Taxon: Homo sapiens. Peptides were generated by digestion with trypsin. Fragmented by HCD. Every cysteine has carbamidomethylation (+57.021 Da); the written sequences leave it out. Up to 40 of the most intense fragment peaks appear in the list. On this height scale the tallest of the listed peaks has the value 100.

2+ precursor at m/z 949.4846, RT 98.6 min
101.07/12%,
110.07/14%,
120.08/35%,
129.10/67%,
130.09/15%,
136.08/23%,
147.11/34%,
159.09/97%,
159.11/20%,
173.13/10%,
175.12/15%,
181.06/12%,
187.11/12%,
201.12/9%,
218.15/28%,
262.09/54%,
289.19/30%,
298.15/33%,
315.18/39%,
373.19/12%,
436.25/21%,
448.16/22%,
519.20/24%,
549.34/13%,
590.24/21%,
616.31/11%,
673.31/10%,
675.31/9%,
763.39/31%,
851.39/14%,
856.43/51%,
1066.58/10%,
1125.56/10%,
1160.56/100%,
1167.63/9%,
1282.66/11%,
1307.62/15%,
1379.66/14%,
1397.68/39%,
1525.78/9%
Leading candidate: SVWKDDTSTSLELFAAK
Estimated probability: 0.99
PTMs: none; Molecular formula: C85H132N20O29; Calculated mass: 1896.9469 Da; Matched intensity: 62%; Protein: Titin (TTN, Q8WZ42); Protein positions: 5742-5758; Species: Homo sapiens; Precursor neutral mass: 1896.955 Da
Annotation:
147.11: y1
218.15: y2
289.19: y3
436.25: y4
549.34: y5
1066.58: y10
1167.63: y11
1282.66: y12
1397.68: y13
1525.78: y14
763.39: y14++
856.43: y15++
187.11: b2
373.19: b3
616.31: b5
675.31: b12++
129.10: y1-H2O
130.09: y1-NH3
201.12: y2-NH3
1379.66: y13-H2O
159.11: a2
315.18: int. WK
120.08: imm F
159.09: imm W
Likely also present: NM(+15.99)WAAFPPDVGGNVDYK (2+), giving b2 262.09, b3 448.16, b4 519.20, b5 590.24, y11 1160.56, y12 1307.62